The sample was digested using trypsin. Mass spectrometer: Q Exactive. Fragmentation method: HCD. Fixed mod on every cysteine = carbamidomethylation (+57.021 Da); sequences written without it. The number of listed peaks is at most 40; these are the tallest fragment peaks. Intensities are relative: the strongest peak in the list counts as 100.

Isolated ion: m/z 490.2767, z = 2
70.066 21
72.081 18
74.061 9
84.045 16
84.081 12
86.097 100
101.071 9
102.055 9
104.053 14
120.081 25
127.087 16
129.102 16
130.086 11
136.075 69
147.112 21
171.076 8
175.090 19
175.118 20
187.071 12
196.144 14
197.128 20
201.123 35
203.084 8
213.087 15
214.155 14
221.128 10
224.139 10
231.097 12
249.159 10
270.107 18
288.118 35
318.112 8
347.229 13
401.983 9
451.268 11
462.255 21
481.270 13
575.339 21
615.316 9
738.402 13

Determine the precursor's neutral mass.
From (m/z − 1.00728) × 2 we get 978.539 Da.

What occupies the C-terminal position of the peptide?
K, lysine.

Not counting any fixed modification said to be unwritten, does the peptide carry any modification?
Negative.

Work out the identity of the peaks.
y1 +K (147.112); y3 +SL (347.229); y4 +D (462.255); y5 +L (575.339); y6 +Y (738.402); y1-18 (129.102); y1-17 (130.086); b2-18 (224.139); b5-18 (615.316); a1 (101.071); a2 (214.155); precursor-18^2 (481.270); internal SL (201.123); Imm-Q-17 (84.045); Imm-K-17 (84.081); Imm-L/I (86.097); Imm-Y (136.075)

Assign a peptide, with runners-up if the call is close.
QLYLDSLK [0.99]

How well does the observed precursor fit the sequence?
The m/z calculates to 490.2766, so the error is +0.3 ppm.